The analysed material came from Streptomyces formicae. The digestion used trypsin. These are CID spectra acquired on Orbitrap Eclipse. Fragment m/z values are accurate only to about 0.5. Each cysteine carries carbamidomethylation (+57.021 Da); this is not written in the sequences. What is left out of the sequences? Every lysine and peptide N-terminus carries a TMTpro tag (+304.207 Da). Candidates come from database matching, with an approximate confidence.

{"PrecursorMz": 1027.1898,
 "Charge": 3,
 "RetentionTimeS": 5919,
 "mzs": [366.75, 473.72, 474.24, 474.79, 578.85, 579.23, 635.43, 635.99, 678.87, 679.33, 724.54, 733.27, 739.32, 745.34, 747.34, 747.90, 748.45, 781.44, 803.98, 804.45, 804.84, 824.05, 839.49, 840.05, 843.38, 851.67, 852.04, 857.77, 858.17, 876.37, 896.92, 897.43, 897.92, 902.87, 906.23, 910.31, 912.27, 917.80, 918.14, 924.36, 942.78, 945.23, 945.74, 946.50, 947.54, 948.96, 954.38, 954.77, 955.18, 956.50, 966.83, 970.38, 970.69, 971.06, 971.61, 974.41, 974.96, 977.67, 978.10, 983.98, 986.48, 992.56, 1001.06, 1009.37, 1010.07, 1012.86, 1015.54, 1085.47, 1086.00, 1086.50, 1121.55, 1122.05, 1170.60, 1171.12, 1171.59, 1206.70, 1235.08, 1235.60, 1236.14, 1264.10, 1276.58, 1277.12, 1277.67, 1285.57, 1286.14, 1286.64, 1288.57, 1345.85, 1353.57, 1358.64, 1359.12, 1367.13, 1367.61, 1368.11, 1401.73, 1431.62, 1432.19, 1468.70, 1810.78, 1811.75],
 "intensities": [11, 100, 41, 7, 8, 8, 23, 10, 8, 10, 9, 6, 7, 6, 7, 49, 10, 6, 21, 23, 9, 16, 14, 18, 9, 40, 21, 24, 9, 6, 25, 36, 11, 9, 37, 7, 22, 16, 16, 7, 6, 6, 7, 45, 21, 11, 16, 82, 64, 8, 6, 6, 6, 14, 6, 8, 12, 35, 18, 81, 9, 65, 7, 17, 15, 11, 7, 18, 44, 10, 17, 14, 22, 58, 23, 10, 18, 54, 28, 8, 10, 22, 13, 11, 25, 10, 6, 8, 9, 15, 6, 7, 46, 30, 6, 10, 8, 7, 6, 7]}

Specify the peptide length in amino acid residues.
Peptide length = 25 residues.

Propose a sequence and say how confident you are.
#1 GRVDVDPLISHIADFDDAVETYQSL [99%]

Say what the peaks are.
{"y8": 910.31, "y16": 1810.78, "y16 2+": 906.23, "b4 2+": 366.75, "b6": 946.50, "b6 2+": 473.72, "b8 2+": 578.85, "b9 2+": 635.43, "b10 2+": 678.87, "b11 2+": 747.34, "b12 2+": 804.45, "b14 2+": 897.43, "b15 2+": 970.69, "b17 2+": 1086.00, "b18 2+": 1121.55, "b19 2+": 1170.60, "b20 2+": 1235.60, "b20 3+": 824.05, "b21 2+": 1286.14, "b21 3+": 857.77, "b22 2+": 1367.61, "b23 2+": 1431.62, "b23 3+": 954.77, "b24 3+": 983.98, "y18-H2O 2+": 1010.07, "a7": 1015.54, "y7 or b13 2+": 839.49, "b6 iso1": 947.54, "y16 iso1": 1811.75}

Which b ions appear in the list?
b4, b6, b8, b9, b10, b11, b12, b14, b15, b17, b18, b19, b20, b21, b22, b23 and b24.

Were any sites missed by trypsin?
1 left uncut: after R2.